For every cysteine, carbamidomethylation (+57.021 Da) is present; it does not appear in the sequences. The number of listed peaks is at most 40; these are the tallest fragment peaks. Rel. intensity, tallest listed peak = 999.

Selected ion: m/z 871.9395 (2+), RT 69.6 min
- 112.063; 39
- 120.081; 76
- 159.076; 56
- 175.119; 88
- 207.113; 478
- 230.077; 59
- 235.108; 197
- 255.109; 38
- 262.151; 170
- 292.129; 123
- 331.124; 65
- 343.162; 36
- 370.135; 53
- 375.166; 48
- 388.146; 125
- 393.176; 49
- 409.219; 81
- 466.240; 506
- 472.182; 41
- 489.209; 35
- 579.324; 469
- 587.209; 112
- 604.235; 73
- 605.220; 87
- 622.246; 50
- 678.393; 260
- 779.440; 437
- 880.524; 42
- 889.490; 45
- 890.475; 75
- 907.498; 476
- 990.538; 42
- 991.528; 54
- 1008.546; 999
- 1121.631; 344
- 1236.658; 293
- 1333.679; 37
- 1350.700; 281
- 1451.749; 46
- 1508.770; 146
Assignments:
  175.119 y(1) +R
  262.151 y(2) +S
  409.219 y(3) +F
  466.240 y(4) +G
  579.324 y(5) +L
  678.393 y(6) +V
  779.440 y(7) +T
  907.498 y(8) +Q
  1008.546 y(9) +T
  1121.631 y(10) +L
  1236.658 y(11) +D
  1350.700 y(12) +N
  1451.749 y(13) +T
  1508.770 y(14) +G
  235.108 b(2) +SF
  292.129 b(3) +G
  393.176 b(4) +T
  622.246 b(6) +ND
  889.490 y(8)-H2O
  890.475 y(8)-NH3
  990.538 y(9)-H2O
  991.528 y(9)-NH3
  1333.679 y(12)-NH3
  375.166 b(4)-H2O
  489.209 b(5)-H2O
  604.235 b(6)-H2O
  605.220 b(6)-NH3
  207.113 a(2)
  159.076 int GT
  230.077 int ND
  331.124 int TND
  343.162 int NDL
  388.146 int GTND
  120.081 Imm-F
Candidates, best first:
  SFGTNDLTQTVLGFSR, probability 0.99
Modified residues: none; Elemental formula: C76H119N21O26; Mass error: +0.5 ppm; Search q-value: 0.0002; Protein: Pyruvate, phosphate dikinase (GQ588_03370, A0A857DGC1); Observed mass: 1741.864 Da

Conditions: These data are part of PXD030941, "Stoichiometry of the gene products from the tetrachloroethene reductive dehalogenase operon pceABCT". Source species: Dehalobacter restrictus. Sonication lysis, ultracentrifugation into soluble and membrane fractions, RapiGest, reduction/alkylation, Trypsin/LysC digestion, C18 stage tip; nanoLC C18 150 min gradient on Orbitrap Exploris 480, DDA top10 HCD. Digestion of the proteins employed trypsin. Spectra from Orbitrap Exploris 480, fragmentation method HCD.